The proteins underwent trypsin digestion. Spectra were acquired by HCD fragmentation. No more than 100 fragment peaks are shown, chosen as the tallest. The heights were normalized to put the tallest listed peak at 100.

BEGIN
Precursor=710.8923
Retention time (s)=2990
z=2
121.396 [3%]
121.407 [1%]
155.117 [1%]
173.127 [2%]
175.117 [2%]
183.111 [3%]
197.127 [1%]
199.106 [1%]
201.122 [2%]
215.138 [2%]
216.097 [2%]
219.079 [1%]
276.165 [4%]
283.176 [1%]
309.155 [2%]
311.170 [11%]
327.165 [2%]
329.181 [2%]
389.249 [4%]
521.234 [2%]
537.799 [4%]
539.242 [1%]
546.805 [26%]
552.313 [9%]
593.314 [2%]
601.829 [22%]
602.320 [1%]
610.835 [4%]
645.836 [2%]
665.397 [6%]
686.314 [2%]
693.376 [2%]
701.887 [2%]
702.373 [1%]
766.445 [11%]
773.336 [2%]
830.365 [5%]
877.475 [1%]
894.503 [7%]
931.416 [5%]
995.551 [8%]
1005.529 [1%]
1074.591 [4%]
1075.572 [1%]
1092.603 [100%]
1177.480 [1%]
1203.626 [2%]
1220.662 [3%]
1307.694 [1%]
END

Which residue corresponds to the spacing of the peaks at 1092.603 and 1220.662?
Subtraction gives 128.059, which matches the residue mass of glutamine (Q) (128.059).

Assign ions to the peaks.
175.12 (y1) | 276.17 (y2) | 389.25 (y3) | 552.31 (y4) | 665.40 (y5) | 766.45 (y6) | 894.50 (y7) | 995.55 (y8) | 1092.60 (y9) | 546.81 (y9^2) | 1220.66 (y10) | 610.84 (y10^2) | 1307.69 (y11) | 201.12 (b2) | 329.18 (b3) | 877.48 (y7-NH3) | 1074.59 (y9-H2O) | 1075.57 (y9-NH3) | 537.80 (y9-H2O^2) | 1203.63 (y10-NH3) | 601.83 (y10-H2O^2) | 602.32 (y10-NH3^2) | 645.84 (y11-NH3^2) | 183.11 (b2-H2O) | 311.17 (b3-H2O) | 173.13 (a2) | 701.89 (p-H2O^2) | 702.37 (p-NH3^2) | 197.13 (internal-TL-H2O) | 199.11 (internal-PT) | 215.14 (internal-TL) | 216.10 (internal-SQ) | 309.16 (internal-QPT-H2O) | 327.17 (internal-QPT)

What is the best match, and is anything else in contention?
LSQPTQTLYITR, 99%

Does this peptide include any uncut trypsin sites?
Missed cleavages: none.

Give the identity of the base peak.
The peak at m/z 1092.603 is assigned to y9, which represents the last 9 residues (PTQTLYITR), charge 1+.